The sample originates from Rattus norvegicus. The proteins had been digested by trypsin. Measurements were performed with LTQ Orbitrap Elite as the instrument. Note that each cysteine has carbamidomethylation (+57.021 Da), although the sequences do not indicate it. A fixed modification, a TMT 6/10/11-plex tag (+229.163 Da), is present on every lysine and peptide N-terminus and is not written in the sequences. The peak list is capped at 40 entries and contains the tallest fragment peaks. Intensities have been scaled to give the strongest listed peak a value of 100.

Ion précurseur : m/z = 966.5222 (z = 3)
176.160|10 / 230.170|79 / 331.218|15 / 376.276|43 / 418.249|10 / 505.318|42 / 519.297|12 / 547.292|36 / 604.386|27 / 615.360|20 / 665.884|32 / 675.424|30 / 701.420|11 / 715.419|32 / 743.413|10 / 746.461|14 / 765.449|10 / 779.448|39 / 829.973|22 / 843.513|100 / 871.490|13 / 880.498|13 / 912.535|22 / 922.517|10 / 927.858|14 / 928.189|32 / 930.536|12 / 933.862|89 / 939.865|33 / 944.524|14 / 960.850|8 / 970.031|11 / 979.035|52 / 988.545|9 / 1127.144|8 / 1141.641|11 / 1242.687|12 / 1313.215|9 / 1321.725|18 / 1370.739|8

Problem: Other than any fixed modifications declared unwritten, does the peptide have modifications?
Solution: Yes. The peptide carries the following: phosphorylation on S14.

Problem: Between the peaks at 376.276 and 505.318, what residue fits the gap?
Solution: The gap is 129.042, which matches glutamate (E), residue mass 129.043.

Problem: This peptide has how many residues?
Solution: 20 residues long.

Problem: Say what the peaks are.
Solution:
mz,ion
376.276,y1
505.318,y2
604.386,y3
675.424,y4
746.461,y5
843.513,y6
331.218,b1
418.249,b2
547.292,b3
743.413,b5
615.360,b7++
665.884,b8++
715.419,b9++
779.448,b10++
829.973,b11++
880.498,b12++
944.524,b13++
912.535,y7-H3PO4
1141.641,y9-H3PO4
1242.687,y10-H3PO4
1370.739,y11-H3PO4
1127.144,y17-H3PO4++
871.490,b12-H2O++
979.035,b14-H3PO4++
519.297,a3
933.862,precursor-H3PO4+++
960.850,precursor-NH3+++
230.170,intact tag

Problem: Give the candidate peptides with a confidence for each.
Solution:
1. TSEPVKETVQTTQS(ph)PAAVEK (high)

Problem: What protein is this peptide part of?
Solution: SR-related and CTD-associated factor 8 (Scaf8, Q63623), residues 604 to 623; it is shared, with other genes numbering 1.

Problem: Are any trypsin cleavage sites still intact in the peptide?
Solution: The enzyme failed to cut after K6, giving a count of 1.